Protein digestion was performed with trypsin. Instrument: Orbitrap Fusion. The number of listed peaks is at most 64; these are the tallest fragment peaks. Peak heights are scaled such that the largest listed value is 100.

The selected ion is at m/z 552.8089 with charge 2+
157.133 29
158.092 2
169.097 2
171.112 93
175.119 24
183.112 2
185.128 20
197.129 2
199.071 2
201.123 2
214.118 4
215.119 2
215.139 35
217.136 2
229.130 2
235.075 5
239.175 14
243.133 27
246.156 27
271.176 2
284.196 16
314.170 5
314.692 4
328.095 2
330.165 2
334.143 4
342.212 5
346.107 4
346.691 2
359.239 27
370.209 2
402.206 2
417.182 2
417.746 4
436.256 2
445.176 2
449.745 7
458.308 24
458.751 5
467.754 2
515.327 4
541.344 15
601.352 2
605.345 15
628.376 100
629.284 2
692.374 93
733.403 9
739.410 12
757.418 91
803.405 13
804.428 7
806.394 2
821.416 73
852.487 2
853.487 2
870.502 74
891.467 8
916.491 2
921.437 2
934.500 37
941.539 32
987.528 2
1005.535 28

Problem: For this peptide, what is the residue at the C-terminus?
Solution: Residue: arginine (R).

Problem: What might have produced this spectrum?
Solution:
* VALESM(+15.99)VLAR, 99%

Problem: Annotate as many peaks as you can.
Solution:
mz,ion
157.133,AL-CO internal
158.092,y1-NH3
171.112,b2
175.119,y1
185.128,AL internal
215.139,LE-CO internal
229.130,y2-NH3
235.075,SM(+15.99) internal
243.133,LE internal
246.156,y2
284.196,b3
314.170,ALE internal
314.692,y6-CH4SO 2+
330.165,LES internal
334.143,SM(+15.99)V internal
342.212,y3-NH3
346.691,y6 2+
359.239,y3
402.206,y7-H2O 2+
458.308,y4
458.751,y8-H2O 2+
467.754,y8 2+
541.344,y5-CH4SO
605.345,y5
628.376,y6-CH4SO
692.374,y6
757.418,y7-CH4SO
803.405,y7-H2O
821.416,y7
870.502,y8-CH4SO
916.491,y8-H2O
934.500,y8
941.539,y9-CH4SO
987.528,y9-H2O
1005.535,y9